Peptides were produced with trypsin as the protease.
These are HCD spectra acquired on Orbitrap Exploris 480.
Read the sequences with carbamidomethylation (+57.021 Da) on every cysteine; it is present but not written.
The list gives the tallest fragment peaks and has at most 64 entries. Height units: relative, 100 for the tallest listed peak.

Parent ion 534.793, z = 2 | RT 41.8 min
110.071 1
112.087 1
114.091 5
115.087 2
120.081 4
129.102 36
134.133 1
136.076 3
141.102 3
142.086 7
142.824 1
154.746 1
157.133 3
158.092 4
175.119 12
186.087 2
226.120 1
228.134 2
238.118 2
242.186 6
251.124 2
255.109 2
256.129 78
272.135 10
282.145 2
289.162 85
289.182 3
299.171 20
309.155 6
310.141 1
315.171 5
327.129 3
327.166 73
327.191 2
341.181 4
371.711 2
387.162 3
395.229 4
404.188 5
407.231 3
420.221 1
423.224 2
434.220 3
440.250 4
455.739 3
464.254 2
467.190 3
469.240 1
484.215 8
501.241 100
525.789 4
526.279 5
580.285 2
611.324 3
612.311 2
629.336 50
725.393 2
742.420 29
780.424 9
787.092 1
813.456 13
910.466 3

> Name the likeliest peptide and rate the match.
#1 (+27.99)-LNALKPDNR, 90%

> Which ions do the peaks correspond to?
112.087,imm R-NH3
114.091,a1
142.086,b1
158.092,y1-NH3
175.119,y1
186.087,internal NA
228.134,a2
238.118,b2-H2O
242.186,internal LK
251.124,y4^2
256.129,b2
272.135,y2-NH3
289.162,y2
299.171,a3
309.155,b3-H2O
310.141,b3-NH3
315.171,y5^2
327.129,internal PDN
327.166,b3
341.181,internal KPD
371.711,y6^2
387.162,y3-NH3
404.188,y3
407.231,y7^2
423.224,b4-NH3
440.250,b4
455.739,y8-NH3^2
464.254,y8^2
484.215,y4-NH3
501.241,y4
525.789,precursor-H2O^2
526.279,precursor-NH3^2
611.324,y5-H2O
612.311,y5-NH3
629.336,y5
725.393,y6-NH3
742.420,y6
780.424,b7
813.456,y7
910.466,y8-NH3

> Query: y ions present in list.
y1, y2, y3, y4, y5, y6, y7 and y8.